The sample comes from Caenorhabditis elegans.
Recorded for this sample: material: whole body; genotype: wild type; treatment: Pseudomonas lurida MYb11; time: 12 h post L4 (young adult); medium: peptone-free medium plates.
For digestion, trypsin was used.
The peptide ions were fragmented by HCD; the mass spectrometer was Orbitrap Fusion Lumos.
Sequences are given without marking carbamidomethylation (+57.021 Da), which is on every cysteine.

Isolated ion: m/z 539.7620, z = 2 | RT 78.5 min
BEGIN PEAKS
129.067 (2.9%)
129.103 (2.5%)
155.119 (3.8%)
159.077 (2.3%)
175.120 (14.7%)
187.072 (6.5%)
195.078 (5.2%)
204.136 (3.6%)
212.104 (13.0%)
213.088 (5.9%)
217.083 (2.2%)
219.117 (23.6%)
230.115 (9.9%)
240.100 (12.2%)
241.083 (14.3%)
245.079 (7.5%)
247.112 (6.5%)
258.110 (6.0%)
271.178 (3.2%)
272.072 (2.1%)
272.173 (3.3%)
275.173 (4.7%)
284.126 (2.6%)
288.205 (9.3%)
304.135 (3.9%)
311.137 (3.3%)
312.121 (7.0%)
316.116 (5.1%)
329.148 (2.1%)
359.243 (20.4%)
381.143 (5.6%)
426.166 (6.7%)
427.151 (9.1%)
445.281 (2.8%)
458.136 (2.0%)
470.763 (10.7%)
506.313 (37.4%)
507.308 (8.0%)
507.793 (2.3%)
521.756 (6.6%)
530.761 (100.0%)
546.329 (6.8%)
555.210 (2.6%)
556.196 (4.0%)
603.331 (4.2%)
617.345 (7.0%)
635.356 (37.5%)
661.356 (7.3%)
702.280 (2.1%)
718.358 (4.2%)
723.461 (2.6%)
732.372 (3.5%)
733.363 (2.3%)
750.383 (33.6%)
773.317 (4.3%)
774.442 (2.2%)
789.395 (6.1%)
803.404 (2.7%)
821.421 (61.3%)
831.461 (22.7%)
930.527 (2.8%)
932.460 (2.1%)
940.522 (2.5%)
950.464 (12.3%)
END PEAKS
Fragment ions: y(1) = 175.120 | y(2) = 288.205 | y(3) = 359.243 | y(4) = 506.313 | y(5) = 635.356 | y(6) = 750.383 | y(7) = 821.421 | y(8) = 950.464 | b(2) = 258.110 | b(3) = 329.148 | y(2)-NH3 = 271.178 | y(5)-H2O = 617.345 | y(6)-H2O = 732.372 | y(6)-NH3 = 733.363 | y(7)-H2O = 803.404 | y(8)-H2O = 932.460 | b(2)-H2O = 240.100 | b(2)-NH3 = 241.083 | b(3)-H2O = 311.137 | b(3)-NH3 = 312.121 | b(4)-H2O = 426.166 | b(4)-NH3 = 427.151 | b(5)-H2O = 555.210 | b(5)-NH3 = 556.196 | b(6)-H2O = 702.280 | b(7)-H2O = 773.317 | a(2) = 230.115 | precursor-H2O^2+ = 530.761 | AD-CO internal = 159.077 | AD internal = 187.072 | DE-CO internal = 217.083 | DE internal = 245.079 | EAD internal = 316.116
Peptide: QEADEFALR
Chance of being right: 99%
Could also be: none
Precursor mass error: +0.3 ppm; Share of listed intensity explained: 71%; Backbone bonds with an ion: 8 of 8; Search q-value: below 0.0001; Source protein: 3-ketoacyl-CoA thiolase, mitochondrial (acaa-2, O45552); Protein positions: 176-184; Taxon: Caenorhabditis elegans; Precursor neutral mass: 1077.509 Da; Residues the ladder does not order: none